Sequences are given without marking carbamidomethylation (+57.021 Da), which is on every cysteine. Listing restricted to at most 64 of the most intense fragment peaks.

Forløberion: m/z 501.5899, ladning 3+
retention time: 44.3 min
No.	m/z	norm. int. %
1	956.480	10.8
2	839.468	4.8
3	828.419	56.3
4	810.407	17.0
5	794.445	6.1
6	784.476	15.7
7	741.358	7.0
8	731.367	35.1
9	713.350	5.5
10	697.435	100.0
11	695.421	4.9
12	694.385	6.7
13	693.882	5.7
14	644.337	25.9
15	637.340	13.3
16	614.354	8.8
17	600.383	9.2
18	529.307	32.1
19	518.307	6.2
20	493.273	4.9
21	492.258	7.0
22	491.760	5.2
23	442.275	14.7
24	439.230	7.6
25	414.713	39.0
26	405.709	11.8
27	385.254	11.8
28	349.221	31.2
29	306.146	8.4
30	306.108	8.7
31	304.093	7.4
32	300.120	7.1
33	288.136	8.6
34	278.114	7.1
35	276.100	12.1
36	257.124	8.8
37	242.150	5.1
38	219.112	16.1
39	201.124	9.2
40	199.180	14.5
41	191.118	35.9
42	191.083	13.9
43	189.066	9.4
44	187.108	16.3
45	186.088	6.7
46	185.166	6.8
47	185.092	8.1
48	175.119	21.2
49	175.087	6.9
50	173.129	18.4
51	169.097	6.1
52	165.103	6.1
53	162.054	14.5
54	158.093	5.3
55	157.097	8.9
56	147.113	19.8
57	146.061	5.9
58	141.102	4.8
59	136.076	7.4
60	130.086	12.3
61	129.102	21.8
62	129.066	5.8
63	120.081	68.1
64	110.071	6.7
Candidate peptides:
- AFSIQGAPSDSGPLR 99%
Elemental formula: C65H103N19O22
Calculated mass: 1501.7525 Da
Mass error: -3.1 ppm
Intensity explained: 54%
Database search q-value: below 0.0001
Neutral mass: 1501.748 Da
Fragment assignments:
120.081 F immonium
828.419 y8
414.713 y8²⁺
191.118 a2
731.367 y7
529.307 y5
644.337 y6
175.119 y1
173.129 internal SI-CO
810.407 y8-H2O
219.112 b2
442.275 y4
405.709 y8-H2O²⁺
385.254 y3
956.480 y10
201.124 internal SI
157.097 internal PS-CO
257.124 internal QGA
288.136 b3-H2O
306.146 b3
185.092 internal PS
300.120 internal PSD
186.088 internal QG
169.097 internal AP
129.066 internal GA
713.350 y7-H2O
158.093 y1-NH3
242.150 internal IQ
141.102 internal AP-CO

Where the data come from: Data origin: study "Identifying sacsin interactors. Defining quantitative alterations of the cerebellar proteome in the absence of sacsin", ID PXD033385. Species in the dataset: Homo sapiens and Mus musculus. Mouse cerebellum lysed in 8 M urea, in-solution trypsin digestion, label-free nLC-ESI-MS/MS on Orbitrap Exploris 480; sacsin immunoprecipitation eluates from differentiated SH-SY5Y cells analysed on Q Exactive HF. The sample: strain: C57BL/6; material: cerebellum; genotype: wild type; extract: whole tissue lysate (8 M urea); method: Orbitrap Exploris 480. Digestion of the proteins employed trypsin. Fragmentation method: HCD.